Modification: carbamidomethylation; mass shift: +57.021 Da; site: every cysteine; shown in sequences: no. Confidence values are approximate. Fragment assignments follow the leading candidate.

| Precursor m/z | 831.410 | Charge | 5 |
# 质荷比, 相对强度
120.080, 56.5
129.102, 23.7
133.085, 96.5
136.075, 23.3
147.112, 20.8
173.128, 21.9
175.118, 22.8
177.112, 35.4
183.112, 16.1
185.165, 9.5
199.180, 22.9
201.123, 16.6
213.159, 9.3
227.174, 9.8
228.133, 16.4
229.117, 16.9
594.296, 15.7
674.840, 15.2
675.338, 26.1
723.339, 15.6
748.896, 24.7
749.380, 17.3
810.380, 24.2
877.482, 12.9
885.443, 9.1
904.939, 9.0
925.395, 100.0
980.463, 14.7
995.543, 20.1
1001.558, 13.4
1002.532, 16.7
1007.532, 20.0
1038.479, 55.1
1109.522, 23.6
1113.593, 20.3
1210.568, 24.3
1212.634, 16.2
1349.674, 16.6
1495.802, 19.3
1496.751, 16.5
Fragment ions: y(1) +R at 175.118, y(5) at 594.296, y(6) +E at 723.339, y(7) +S at 810.380, y(8) +N[+0.9840] at 925.395, y(9) +L at 1038.479, y(10) +A at 1109.522, y(11) +T at 1210.568, b(10) at 1007.532, b(13) +LDN at 1349.674, b(13)++ at 675.338, b(14) +F at 1496.751, b(17)++ +PTN at 904.939, int VT-CO at 173.128, int VT-H2O at 183.112, int VT at 201.123, int NL at 228.133, int LD at 229.117, imm. F at 120.080
Peptide call: AALPSHVVTMLDNFPTNLHPMSQLSAAVTALN[+0.9840]SESNFAR, probability 90%
Molecular formula: C181H286N50O58S2
Protein's organism: Homo sapiens
Neutral mass: 4152.014 Da
Stretches of unproven order: A1-M10, L11-N13, P15-N17, L18-V28, S35-A38

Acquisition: Source species: Homo sapiens. The sample: run type: fraction series; strain: HEK293; material: cells; dose: 1 mg peptide; fraction: 03. For digestion, trypsin was used. Peptides were fragmented with HCD.